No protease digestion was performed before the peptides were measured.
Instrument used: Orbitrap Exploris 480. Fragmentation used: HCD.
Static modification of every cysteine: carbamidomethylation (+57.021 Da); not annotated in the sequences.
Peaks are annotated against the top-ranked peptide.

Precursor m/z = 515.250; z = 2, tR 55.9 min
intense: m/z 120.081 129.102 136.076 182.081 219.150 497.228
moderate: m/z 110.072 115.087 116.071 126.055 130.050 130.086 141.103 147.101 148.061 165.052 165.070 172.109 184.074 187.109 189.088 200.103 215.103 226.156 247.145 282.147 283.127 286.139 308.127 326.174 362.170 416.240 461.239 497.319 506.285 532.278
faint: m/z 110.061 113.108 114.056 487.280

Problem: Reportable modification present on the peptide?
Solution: No reportable modification.

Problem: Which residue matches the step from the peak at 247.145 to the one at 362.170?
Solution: Peak-to-peak difference 115.025; matches aspartate (D), residue mass 115.027.

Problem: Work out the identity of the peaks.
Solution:
y1	182.081
y2	283.127
b2	247.145
b3	362.170
b4	461.239
b5	532.278
a2	219.150
int(DVA)	286.139
immonium F	120.081
immonium Y	136.076

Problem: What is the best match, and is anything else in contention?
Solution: FVDVAQSTY, 99%

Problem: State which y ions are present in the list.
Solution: y1 and y2.